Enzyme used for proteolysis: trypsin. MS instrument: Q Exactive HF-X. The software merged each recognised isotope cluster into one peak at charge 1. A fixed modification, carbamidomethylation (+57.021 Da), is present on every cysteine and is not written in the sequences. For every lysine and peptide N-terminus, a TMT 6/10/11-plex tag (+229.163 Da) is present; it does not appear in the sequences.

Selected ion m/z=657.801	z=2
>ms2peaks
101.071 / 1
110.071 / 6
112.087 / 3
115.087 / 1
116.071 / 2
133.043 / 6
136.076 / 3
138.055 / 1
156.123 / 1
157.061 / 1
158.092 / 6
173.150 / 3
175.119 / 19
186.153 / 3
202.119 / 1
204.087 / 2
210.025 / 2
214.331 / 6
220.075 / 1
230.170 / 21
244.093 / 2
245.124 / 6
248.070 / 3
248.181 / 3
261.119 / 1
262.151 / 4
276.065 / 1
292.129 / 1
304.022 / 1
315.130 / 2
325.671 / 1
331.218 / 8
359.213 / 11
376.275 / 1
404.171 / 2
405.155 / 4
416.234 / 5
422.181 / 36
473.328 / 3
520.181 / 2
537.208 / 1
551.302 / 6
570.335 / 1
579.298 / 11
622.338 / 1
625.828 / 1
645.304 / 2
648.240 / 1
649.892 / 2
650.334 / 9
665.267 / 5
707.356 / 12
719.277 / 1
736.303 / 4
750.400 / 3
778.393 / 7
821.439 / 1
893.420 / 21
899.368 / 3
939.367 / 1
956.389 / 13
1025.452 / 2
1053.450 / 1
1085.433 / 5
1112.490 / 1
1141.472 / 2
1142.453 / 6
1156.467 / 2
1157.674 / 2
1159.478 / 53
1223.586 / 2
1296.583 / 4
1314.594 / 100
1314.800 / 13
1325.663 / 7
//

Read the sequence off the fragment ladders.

Converting the precursor at m/z 657.801 (2+) to neutral mass gives 1313.587 Da.

y series, C-terminal residue first, counted from water plus a proton (19.018):
y1 175.119: +156.101 = R
y2 262.151: +87.032 = S
y3 422.181: +160.030 = C(+57.02)
y4 537.208: +115.027 = D
y? 665.267: +128.059 = a gap that fits Q, or A + G (order open)
y? 736.303: +71.036 = A
y? 899.368: +163.065 = Y
y? 956.389: +57.021 = G
Going from the last y ion to the whole peptide (MH+): 358.21 = E with the terminal +229.16

In the b series, reading runs from the N-terminus and begins at a proton (1.007):
b1 359.213: +358.206 = E with the terminal +229.16
b2 416.234: +57.021 = G
b3 579.298: +163.064 = Y
b4 650.334: +71.036 = A
b5 707.356: +57.022 = G
b6 778.393: +71.037 = A
b7 893.420: +115.027 = D
b8 1053.450: +160.030 = C(+57.02)
Last b -> MH+ - H2O (whole peptide): 243.13 = a gap that fits R + S (order open)

Record: peptide EGYAGADCSR, matched; mass 1313.587 Da, calculated.

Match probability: 0.99
Annotated peaks: 112.087 (imm R-NH3), 133.043 (imm C(cam)), 136.076 (imm Y), 158.092 (y1-NH3), 175.119 (y1), 220.075 (internal CS-CO), 230.170 (tag ion), 244.093 (internal GAD), 245.124 (y2-NH3), 248.070 (internal CS), 262.151 (y2), 276.065 (internal DC), 292.129 (internal GYA), 315.130 (internal AGAD), 331.218 (a1), 359.213 (b1), 404.171 (y3-H2O), 405.155 (y3-NH3), 416.234 (b2), 422.181 (y3), 520.181 (y4-NH3), 537.208 (y4), 551.302 (a3), 579.298 (b3), 622.338 (a4), 648.240 (y6-NH3), 650.334 (b4), 665.267 (y6), 707.356 (b5), 719.277 (y7-NH3), 736.303 (y7), 750.400 (a6), 778.393 (b6), 893.420 (b7), 899.368 (y8), 939.367 (y9-NH3), 956.389 (y9), 1025.452 (a8), 1053.450 (b8), 1314.594 (parent)